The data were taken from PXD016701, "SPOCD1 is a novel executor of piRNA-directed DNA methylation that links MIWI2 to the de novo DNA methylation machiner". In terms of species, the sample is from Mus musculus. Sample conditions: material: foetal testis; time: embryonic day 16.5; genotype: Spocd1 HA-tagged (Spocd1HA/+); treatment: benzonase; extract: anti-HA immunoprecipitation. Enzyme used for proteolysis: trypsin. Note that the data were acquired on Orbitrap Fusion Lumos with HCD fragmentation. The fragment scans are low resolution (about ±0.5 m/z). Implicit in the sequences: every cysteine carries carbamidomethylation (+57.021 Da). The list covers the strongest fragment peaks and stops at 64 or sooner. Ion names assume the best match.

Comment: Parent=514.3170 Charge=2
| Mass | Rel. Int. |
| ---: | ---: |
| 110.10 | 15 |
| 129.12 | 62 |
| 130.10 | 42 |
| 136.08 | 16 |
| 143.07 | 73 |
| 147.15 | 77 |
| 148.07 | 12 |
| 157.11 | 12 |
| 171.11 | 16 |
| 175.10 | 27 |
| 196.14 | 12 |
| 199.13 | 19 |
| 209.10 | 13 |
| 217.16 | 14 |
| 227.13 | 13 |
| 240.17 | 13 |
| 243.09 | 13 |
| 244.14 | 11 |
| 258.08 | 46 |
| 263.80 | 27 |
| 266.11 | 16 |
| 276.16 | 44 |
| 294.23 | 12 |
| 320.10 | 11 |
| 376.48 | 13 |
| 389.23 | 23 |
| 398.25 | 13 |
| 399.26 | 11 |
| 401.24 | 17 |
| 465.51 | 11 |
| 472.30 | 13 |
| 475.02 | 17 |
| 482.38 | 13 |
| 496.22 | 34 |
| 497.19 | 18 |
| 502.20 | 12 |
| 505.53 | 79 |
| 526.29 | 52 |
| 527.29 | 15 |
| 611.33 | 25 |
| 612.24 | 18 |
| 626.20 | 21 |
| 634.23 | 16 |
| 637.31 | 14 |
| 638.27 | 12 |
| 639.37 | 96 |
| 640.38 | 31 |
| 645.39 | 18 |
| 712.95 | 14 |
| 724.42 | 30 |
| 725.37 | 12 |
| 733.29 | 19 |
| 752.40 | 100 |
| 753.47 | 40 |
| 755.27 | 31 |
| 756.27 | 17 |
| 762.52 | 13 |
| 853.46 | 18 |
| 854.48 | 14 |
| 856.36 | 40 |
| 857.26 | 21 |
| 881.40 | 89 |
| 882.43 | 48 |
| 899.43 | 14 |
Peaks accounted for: 147.15 y1 | 276.16 y2 | 389.23 y3 | 502.20 y4 | 398.25 b3 | 526.29 b4 | 639.37 b5 | 752.40 b6 | 881.40 b7 | 129.12 a1 | 611.33 a5 | 724.42 a6 | 853.46 y7-18 or a7 | 505.53 precursor-18^2+ | 527.29 b4 M+1 | 640.38 b5 M+1 | 753.47 b6 M+1 | 882.43 b7 M+1
Peptide candidates: {"RQLQILEK": 0.80}
Precursor neutral mass: 1026.619 Da